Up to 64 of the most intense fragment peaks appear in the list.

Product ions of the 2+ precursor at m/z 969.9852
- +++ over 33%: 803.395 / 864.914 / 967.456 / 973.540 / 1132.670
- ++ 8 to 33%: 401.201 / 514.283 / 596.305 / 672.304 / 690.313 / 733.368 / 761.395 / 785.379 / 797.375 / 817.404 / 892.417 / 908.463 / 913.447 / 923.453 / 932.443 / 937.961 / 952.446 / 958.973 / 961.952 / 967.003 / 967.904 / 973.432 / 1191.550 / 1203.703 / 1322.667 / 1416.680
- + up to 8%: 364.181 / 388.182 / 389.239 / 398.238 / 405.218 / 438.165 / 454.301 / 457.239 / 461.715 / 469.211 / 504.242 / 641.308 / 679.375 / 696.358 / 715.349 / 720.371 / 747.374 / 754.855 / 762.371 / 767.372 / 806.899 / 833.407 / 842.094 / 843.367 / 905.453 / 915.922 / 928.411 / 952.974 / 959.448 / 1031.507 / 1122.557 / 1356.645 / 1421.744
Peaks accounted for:
m/z 389.239: y3
m/z 405.218: b4
m/z 504.242: int(DQLF)
m/z 761.395: b7
m/z 817.404: y7
m/z 864.914: y15^2
m/z 908.463: b8
m/z 913.447: y16^2
m/z 932.443: y8
m/z 1031.507: y9
m/z 1122.557: b10
Ranked matches:
1. LPHGDQLFVDAPEMIEK: 0.99
PTMs: none
Chemical formula: C87H135N21O27S
Matched intensity: 23%
Bonds covered: 8 of 16
Source protein: Coatomer subunit beta-2 (At4g31490, Q9SV20)
Position in protein: 161-177
Precursor neutral mass: 1937.956 Da
Order taken from the database: H3-G4, D5-L7, A11-M14, I15-K17

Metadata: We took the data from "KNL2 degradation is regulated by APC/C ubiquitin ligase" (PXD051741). The sample material stems from Arabidopsis thaliana. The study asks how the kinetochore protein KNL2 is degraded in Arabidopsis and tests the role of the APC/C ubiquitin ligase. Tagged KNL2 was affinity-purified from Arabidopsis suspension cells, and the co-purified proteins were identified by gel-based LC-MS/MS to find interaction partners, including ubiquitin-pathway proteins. The proteins underwent trypsin digestion. What were the spectra measured on? maXis.